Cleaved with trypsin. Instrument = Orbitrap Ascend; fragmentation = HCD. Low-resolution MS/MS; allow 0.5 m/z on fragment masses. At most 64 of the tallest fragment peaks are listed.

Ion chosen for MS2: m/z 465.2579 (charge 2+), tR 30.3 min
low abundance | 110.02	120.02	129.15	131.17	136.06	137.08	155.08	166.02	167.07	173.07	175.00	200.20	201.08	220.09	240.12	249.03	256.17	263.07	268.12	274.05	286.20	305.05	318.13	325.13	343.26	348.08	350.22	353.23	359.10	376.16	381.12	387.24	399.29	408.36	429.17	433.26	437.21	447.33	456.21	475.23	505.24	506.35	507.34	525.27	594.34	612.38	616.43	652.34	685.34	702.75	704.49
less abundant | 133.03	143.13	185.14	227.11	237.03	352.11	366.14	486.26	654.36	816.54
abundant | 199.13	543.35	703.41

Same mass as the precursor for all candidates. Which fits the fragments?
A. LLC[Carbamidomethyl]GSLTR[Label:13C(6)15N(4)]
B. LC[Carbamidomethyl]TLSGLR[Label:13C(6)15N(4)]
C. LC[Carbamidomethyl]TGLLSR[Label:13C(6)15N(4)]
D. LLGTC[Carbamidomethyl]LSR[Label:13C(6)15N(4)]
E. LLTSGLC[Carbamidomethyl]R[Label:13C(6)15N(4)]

Option A. How many b and y ions does each candidate match? 11 for A, 4 for B, 4 for C, 6 for D and 6 for E.

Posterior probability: 0.99
Peak identities:
m/z 703.41: y6
m/z 543.35: y5
m/z 199.13: a2
m/z 816.54: y7
m/z 352.11: y6++
m/z 486.26: y4
m/z 227.11: b2
m/z 185.14: y1
m/z 685.34: y6-H2O
m/z 399.29: y3
m/z 704.49: y6 13C
m/z 286.20: y2
m/z 387.24: b3